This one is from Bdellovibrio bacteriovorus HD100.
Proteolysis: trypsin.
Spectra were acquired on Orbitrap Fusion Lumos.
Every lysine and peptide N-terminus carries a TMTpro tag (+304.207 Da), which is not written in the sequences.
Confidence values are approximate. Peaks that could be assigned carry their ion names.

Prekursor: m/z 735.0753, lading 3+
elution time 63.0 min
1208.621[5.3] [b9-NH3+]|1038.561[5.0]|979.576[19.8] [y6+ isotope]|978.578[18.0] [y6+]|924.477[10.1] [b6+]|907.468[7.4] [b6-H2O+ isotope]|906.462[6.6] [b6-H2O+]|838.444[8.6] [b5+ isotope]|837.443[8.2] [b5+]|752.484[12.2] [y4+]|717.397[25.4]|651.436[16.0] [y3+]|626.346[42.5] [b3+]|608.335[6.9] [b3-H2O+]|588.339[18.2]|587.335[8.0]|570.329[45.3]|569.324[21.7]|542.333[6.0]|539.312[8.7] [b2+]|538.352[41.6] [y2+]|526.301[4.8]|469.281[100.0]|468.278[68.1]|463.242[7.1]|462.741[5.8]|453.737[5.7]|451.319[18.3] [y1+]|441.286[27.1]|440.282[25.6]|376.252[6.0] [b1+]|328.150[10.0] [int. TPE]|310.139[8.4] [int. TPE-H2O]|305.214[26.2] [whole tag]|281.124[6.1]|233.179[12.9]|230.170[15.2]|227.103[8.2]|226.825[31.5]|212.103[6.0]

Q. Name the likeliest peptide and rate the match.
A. AYSPNSLSTPETLSK
Reliability: 0.99
Alternatives: n/a

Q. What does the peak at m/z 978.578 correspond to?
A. The identity of the m/z 978.578 peak is y6+: the last 6 residues (PETLSK), charge 1+.

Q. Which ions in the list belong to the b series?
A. b1, b2, b3, b5 and b6.

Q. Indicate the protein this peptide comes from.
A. Lipoprotein (Bd0415, Q6MQP5), residues 318 to 332.

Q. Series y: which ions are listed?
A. y1, y2, y3, y4 and y6.